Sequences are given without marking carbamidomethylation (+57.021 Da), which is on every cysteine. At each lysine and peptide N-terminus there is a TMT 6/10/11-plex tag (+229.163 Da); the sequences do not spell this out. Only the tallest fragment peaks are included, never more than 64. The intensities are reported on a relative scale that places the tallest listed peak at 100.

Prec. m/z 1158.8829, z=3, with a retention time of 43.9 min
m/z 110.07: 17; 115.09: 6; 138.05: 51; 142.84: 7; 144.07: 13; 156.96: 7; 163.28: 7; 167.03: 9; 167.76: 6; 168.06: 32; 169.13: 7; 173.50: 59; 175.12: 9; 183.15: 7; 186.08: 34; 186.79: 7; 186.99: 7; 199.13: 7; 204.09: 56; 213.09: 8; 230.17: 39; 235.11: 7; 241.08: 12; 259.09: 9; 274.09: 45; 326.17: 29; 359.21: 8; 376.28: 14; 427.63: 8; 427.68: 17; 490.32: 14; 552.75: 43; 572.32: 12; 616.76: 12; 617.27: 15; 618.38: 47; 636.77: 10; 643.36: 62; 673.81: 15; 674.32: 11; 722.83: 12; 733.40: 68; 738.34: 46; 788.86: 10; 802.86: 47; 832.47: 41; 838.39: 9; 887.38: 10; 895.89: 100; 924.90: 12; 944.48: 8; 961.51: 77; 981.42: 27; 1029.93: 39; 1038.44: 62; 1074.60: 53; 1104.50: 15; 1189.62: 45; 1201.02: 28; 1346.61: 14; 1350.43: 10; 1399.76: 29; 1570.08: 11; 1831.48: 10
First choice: EREESEDELEEAN(+0.98)GNNPIDIEVDQNK
Estimated probability: 0.98
Molecular formula: C137[13C]8H230N36[15N]2O60 | Calculated mass: 3473.6324 Da | Explained intensity: 61% | Bond coverage: 17 of 25 | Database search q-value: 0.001 | Observed mass: 3473.627 Da | Order taken from the database: R2-D7, A12-N13, G14-N15, P17-I18
Explained peaks:
230.17	cleaved tag
241.08	int(EE-18)
259.09	int(EE)
326.17	int(PID)
359.21	b1
376.28	y1
490.32	y2
552.75	b7(2+)
617.27	b8(2+)
618.38	y3
673.81	b9(2+)
733.40	y4
738.34	b10(2+)
802.86	b11(2+)
832.47	y5
887.38	b13-17(2+)
895.89	b13(2+)
944.48	y6-17
961.51	y6
981.42	b15(2+)
1029.93	b16-17(2+)
1038.44	b16(2+)
1074.60	y7
1104.50	b7
1189.62	y8
1201.02	b19(2+)
1346.61	b9
1399.76	y10

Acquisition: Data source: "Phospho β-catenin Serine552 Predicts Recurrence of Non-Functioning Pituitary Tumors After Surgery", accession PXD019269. Species of origin: Homo sapiens. Recorded for this sample: material: pituitary tumour tissue; clinical group: non-functioning pituitary tumour; extract: TiO2 phosphopeptide enrichment; tmt channels: non-invasive/non-recurrent (126), invasive (127, 129), recurrent (130); fraction: bRPLC fraction 12. The protease here was trypsin. The spectra come from LTQ Orbitrap, and fragmentation was by HCD.